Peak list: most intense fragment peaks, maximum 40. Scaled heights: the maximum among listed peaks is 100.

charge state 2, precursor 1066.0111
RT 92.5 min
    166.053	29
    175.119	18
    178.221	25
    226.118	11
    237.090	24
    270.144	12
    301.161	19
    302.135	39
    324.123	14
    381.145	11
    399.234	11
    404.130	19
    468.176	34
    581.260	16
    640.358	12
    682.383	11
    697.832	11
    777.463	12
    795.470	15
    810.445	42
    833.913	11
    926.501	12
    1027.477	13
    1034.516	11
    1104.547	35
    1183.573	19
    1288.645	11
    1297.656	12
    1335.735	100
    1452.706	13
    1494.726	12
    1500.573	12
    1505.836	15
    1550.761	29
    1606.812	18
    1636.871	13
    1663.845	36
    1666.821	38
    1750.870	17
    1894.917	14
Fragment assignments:
166.053: y1+ +M(ox)
237.090: y2+ +A
324.123: y3+ +S
381.145: y4+ +G
468.176: y5+ +S
581.260: y6+ +L
1027.477: y10+
1183.573: y11+ +R
1666.821: y15+
833.913: y15++
302.135: b3+ +SVD
1104.547: b9+
1288.645: b11+ +PS
1550.761: b13+ +YV
1663.845: b14+ +L
1750.870: b15+ +S
1894.917: b17+ +GS
640.358: internal-PC(cam)LLR
Peptide call: SVDYPC(cam)LLRPSYVLSGSAM(ox) [0.99]
Mods: carbamidomethylation on C6 and oxidation on M19
Theoretical neutral mass: 2130.0126 Da
Precursor mass error: -2.3 ppm
Matched intensity: 49%
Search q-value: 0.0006
Protein match: Carbamoyl-phosphate synthase [ammonia], mitochondrial (CPS1, P31327)
Residues: 1121-1139
Taxon: Homo sapiens
Peptide ends: one end was not made by the enzyme
Order taken from the database: S1-D3, P5-L8, P10-S11, Y12-V13

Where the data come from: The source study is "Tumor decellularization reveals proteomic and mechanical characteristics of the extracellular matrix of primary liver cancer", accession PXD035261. Source species: Homo sapiens. Protein cleavage by trypsin. MS2 spectra: HCD, acquired on Orbitrap Fusion Lumos.